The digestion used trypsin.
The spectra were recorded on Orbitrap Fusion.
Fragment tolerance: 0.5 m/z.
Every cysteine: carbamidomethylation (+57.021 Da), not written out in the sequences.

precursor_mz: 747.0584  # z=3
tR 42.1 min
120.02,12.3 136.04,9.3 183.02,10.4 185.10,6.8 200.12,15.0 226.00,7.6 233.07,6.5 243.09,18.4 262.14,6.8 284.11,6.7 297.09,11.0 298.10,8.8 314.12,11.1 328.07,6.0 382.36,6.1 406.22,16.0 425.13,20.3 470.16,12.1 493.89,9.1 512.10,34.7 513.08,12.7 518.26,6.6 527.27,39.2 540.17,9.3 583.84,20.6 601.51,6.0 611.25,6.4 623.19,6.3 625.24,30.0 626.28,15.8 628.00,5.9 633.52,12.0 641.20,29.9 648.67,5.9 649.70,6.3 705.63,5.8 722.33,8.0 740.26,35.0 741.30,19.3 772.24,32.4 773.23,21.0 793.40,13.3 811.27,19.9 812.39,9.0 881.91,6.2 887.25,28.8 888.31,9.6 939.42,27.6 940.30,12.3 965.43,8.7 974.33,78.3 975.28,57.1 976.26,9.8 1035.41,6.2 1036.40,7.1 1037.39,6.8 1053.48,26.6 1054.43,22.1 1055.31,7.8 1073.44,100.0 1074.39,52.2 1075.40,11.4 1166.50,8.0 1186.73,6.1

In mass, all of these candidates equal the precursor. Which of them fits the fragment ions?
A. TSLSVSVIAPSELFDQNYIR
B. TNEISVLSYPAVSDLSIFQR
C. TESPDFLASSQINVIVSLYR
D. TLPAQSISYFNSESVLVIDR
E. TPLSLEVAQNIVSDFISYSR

E fits best. Matched b and y ions by option: 1 for A, 3 for B, 3 for C, 0 for D and 15 for E.

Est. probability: 98%
Annotated peaks: {"y9": 1073.44, "y8": 974.33, "y8+i": 975.28, "y9+i": 1074.39, "b10^2": 527.27, "b7": 740.26, "y4": 512.10, "y6": 772.24, "y5": 625.24, "b6": 641.20, "y7": 887.25, "b9": 939.42, "b10": 1053.48, "b10+i": 1054.43, "y6+i": 773.23, "b11^2": 583.84, "y3": 425.13, "b8": 811.27, "b7+i": 741.30, "b8^2": 406.22, "y5+i": 626.28, "b4^2": 200.12, "b8-H2O": 793.40, "y4+i": 513.08, "Imm-F": 120.02, "b9+i": 940.30, "b9^2": 470.16, "b12^2": 633.52, "y7+i": 888.31, "Imm-Y": 136.04, "b8+i": 812.39, "b7-H2O": 722.33, "b11": 1166.50, "b10-NH3": 1036.40, "y2": 262.14, "a3": 284.11, "b10-H2O^2": 518.26, "b6-H2O": 623.19, "b10-H2O": 1035.41, "y12-H2O^2": 705.63}